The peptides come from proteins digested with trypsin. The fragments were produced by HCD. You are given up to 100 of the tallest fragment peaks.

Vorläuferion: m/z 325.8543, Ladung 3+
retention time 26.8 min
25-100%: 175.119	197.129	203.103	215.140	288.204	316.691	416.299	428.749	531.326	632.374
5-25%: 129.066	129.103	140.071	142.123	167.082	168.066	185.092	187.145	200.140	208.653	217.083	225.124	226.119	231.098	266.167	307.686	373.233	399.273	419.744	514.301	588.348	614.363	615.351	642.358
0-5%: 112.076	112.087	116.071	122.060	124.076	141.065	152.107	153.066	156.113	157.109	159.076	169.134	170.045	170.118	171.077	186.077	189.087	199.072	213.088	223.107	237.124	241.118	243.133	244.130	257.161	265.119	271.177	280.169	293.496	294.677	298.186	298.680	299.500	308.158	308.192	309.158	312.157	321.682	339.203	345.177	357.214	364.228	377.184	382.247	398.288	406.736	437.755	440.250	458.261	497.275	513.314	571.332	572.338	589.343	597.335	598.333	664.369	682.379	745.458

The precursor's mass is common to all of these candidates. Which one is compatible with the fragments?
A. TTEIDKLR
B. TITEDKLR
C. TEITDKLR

Which one? C, TEITDKLR.

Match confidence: 0.99
Peak annotations: 112.087 (immonium R-NH3), 157.109 (y1-H2O), 175.119 (y1), 187.145 (internal IT-CO), 189.087 (internal TD-CO), 197.129 (internal IT-H2O), 199.072 (internal TD-H2O), 200.140 (y3-NH3++), 203.103 (a2), 208.653 (y3++), 213.088 (b2-H2O), 215.140 (internal IT), 217.083 (internal TD), 225.124 (internal EI-H2O), 231.098 (b2), 243.133 (internal EI), 244.130 (internal DK), 257.161 (y4-H2O++), 266.167 (y4++), 271.177 (y2-NH3), 288.204 (y2), 307.686 (y5-H2O++), 316.691 (y5++), 345.177 (internal TDK), 357.214 (internal DKL), 364.228 (y6-H2O++), 373.233 (y6++), 398.288 (y3-H2O), 399.273 (y3-NH3), 416.299 (y3), 428.749 (y7-H2O++), 437.755 (y7++), 458.261 (internal ITDK), 513.314 (y4-H2O), 514.301 (y4-NH3), 531.326 (y4), 614.363 (y5-H2O), 615.351 (y5-NH3), 632.374 (y5), 745.458 (y6)